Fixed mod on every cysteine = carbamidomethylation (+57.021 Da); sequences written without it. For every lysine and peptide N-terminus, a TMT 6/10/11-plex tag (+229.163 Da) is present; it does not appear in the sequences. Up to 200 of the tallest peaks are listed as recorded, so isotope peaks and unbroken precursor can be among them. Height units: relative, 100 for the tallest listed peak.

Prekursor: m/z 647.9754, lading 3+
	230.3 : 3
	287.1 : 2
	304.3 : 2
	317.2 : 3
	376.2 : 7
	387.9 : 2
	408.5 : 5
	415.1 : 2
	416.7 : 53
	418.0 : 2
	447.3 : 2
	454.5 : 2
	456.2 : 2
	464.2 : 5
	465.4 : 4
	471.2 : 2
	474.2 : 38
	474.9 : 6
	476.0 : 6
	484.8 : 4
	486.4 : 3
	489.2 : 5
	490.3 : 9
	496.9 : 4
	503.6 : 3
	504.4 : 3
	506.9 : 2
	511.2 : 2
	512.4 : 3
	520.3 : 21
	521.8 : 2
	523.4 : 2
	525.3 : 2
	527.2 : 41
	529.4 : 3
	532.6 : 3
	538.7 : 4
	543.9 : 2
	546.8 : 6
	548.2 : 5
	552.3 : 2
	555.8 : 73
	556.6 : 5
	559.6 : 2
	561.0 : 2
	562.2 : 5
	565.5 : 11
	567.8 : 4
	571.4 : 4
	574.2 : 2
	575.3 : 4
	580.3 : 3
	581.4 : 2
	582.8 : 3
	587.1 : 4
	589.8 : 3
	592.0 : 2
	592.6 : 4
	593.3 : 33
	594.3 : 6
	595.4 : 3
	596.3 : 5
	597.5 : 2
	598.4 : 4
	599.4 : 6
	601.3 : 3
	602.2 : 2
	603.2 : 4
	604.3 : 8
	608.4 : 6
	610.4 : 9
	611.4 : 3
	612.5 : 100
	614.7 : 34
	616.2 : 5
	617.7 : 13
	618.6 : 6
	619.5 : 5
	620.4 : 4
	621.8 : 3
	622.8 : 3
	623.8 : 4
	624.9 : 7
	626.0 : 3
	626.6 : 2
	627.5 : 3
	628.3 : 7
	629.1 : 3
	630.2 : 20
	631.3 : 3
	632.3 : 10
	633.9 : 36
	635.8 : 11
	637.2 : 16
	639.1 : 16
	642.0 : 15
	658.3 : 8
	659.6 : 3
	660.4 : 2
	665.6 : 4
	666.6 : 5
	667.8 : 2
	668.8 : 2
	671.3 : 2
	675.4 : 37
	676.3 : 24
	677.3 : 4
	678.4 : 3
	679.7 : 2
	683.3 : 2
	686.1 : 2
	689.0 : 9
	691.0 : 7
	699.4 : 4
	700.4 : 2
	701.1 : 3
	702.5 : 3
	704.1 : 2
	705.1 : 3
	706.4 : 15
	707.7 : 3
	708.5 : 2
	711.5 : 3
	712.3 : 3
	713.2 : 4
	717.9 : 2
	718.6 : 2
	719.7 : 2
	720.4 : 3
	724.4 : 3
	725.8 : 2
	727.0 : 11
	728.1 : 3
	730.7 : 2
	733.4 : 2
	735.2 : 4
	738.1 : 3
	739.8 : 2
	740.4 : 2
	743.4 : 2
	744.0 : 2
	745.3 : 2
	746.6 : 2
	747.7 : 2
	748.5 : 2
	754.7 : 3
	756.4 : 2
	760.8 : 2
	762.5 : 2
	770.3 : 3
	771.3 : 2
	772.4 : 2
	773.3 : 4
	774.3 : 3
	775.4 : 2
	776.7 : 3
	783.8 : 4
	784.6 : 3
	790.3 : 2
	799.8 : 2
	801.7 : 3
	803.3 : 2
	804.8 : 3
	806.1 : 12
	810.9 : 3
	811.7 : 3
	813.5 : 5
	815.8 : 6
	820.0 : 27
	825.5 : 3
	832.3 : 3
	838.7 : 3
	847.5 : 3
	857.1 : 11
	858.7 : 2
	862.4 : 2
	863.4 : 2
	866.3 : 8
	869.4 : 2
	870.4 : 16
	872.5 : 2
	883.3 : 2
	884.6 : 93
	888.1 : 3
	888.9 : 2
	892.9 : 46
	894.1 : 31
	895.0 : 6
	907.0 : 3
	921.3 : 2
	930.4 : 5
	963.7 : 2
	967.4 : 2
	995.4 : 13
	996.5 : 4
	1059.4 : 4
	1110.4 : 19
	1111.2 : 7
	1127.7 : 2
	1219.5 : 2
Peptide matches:
#1 SFELCEDRWWER, probability 0.99
Modifications: only the fixed ones
Elemental formula: C84[13C]4H125N22[15N]O25S
Error: +0.1 ppm
Share of listed intensity explained: 36%
Backbone bonds with an ion: 10 of 11
Organism: Saccharomyces cerevisiae
Measured neutral mass: 1940.904 Da
Stretches of unproven order: C5-E6
Peak labels: 490.3 = y3 | 676.3 = y4 | 416.7 = y5(2+) | 474.2 = y6(2+) | 675.4 = y9(2+) | 317.2 = b1 | 464.2 = b2 | 593.3 = b3 | 706.4 = b4 | 995.4 = b6 | 1110.4 = b7 | 555.8 = b7(2+) | 633.9 = b8(2+) | 727.0 = b9(2+) | 820.0 = b10(2+) | 884.6 = b11(2+) | 642.0 = precursor-18(3+) | 594.3 = b3+i | 677.3 = y4+i | 996.5 = b6+i | 1111.2 = b7+i

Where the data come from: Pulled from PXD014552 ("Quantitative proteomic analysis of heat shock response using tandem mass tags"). The sample is from Saccharomyces cerevisiae. Conditions of this sample: run type: fraction series; method: TMT 2-plex, multinotch SPS-MS3, Orbitrap Fusion; fraction: super-fraction 12. MS2 resolution: low (0.5 m/z tolerance).